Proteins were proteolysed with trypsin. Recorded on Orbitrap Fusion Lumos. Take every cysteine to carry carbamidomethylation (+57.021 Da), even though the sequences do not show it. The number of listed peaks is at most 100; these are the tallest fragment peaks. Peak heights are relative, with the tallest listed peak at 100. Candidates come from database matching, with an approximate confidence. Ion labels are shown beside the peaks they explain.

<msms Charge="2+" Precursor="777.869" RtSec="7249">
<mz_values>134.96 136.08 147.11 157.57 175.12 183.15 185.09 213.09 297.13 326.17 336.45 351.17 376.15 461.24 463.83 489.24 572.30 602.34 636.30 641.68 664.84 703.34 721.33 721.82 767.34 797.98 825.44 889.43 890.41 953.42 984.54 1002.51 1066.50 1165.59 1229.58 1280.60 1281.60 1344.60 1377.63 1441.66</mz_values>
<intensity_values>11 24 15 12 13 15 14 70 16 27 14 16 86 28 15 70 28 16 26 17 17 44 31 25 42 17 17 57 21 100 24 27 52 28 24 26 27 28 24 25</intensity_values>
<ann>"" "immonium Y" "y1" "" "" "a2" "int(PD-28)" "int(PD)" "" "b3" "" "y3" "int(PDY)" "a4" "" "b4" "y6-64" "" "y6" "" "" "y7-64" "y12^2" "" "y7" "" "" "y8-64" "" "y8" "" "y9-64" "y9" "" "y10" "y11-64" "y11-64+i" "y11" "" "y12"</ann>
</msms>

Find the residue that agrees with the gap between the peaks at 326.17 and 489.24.
The separation is 163.07, consistent with tyrosine (Y) at residue mass 163.06.

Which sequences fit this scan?
IPDYLWMGLDGM(ox)K
Est. probability: 99%
Lower-ranked matches: none found

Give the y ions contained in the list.
y1, y3, y6, y7, y8, y9, y10, y11 and y12.